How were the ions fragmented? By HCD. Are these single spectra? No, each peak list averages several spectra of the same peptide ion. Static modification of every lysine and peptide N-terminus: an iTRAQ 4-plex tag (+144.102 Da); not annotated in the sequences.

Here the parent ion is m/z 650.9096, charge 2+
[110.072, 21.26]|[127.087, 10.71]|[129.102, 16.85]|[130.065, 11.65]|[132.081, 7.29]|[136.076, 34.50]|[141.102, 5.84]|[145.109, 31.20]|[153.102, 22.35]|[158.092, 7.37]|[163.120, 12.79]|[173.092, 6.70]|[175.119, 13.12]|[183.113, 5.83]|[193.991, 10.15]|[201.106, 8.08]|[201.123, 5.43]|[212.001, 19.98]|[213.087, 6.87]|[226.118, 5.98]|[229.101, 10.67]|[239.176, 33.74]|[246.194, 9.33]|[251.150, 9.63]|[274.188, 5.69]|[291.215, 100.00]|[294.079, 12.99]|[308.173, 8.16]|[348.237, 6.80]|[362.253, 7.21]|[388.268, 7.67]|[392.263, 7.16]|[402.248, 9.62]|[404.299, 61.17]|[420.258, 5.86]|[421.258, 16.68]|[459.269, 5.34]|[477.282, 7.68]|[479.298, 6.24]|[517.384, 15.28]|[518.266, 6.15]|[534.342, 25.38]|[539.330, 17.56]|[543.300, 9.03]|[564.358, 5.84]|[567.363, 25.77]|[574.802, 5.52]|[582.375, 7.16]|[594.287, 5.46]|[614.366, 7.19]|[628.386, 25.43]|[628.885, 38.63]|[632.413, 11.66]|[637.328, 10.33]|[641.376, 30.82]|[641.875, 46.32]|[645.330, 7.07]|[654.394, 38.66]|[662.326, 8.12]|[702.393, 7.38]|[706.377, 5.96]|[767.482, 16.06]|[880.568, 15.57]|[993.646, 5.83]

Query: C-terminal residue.
Lysine, symbol K.

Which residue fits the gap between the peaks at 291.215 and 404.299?
For a gap of 113.084, the match is leucine or isoleucine (L/I), with residue mass 113.084.

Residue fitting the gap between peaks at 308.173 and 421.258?
The gap comes to 113.085. The residue that fits is leucine or isoleucine (L/I), residue mass 113.084.

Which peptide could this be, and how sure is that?
YILLSYLK, 99%

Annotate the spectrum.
{"291.215": "y1", "404.299": "y2", "567.363": "y3", "654.394": "y4", "767.482": "y5", "880.568": "y6", "993.646": "y7", "308.173": "b1", "421.258": "b2", "534.342": "b3", "274.188": "y1-NH3", "136.076": "Y immonium", "145.109": "intact tag"}